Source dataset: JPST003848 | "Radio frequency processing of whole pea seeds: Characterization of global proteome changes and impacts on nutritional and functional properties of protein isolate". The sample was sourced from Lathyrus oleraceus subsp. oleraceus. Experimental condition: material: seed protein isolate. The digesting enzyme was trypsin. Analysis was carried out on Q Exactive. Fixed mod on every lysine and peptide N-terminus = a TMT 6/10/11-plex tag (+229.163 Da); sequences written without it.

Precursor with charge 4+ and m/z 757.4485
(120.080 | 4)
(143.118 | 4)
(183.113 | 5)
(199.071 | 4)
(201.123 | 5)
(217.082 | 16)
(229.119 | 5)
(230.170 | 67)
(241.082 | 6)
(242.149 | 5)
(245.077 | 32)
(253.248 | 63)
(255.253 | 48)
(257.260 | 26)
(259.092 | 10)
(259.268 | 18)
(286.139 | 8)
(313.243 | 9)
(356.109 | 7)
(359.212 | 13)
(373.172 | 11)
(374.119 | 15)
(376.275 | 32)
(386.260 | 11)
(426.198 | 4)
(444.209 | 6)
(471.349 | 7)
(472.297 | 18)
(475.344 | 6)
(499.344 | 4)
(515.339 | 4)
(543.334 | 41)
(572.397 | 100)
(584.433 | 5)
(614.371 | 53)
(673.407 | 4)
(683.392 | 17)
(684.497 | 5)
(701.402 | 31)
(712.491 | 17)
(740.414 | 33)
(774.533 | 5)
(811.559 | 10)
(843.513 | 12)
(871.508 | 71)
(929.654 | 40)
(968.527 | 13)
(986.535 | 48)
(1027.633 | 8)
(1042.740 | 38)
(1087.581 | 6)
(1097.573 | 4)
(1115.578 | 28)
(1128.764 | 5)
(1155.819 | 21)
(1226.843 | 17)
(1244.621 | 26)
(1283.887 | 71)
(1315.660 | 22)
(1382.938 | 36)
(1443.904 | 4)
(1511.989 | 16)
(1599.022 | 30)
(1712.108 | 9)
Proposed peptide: ELAASGIDEEALSEVGAILKPVK (confidence 99%)
Modified residues: only the fixed ones
Calculated mass: 3025.7520 Da
Mass error: +4.3 ppm
Explained intensity: 80%
Bond coverage: 20 of 22
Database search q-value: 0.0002
Protein: NADP-dependent oxidoreductase domain-containing protein (KIW84_072694, A0A9D4ZWC9)
Position in protein: 286-308
Species: Pisum sativum
Fragment assignments: 572.397 is y3, 1283.887 is y8, 871.508 is b7, 230.170 is cleaved tag, 614.371 is b4, 986.535 is b8, 543.334 is b3, 929.654 is y4, 1042.740 is y5, 1382.938 is y9, 740.414 is b6-H2O, 376.275 is y1, 245.077 is internal DE, 701.402 is b5, 1599.022 is y11, 1115.578 is b9, 1244.621 is b10, 1315.660 is b11, 1155.819 is y6, 472.297 is b2, 683.392 is b5-H2O, 217.082 is internal SE, 1511.989 is y10, 374.119 is internal DEE, 359.212 is b1, 968.527 is b8-H2O, 843.513 is a7, 373.172 is internal SGID, 259.092 is internal EE, 1712.108 is y12, 286.139 is internal GID, 471.349 is internal LK, 356.109 is internal DEE-H2O, 475.344 is y2, 241.082 is internal EE-H2O, 1087.581 is a9, 183.113 is internal LS-H2O, 229.119 is internal ID, 242.149 is internal GAI, 201.123 is internal LS, 584.433 is internal ILK, 673.407 is a5, 199.071 is internal SE-H2O, 515.339 is a3, 1097.573 is b9-H2O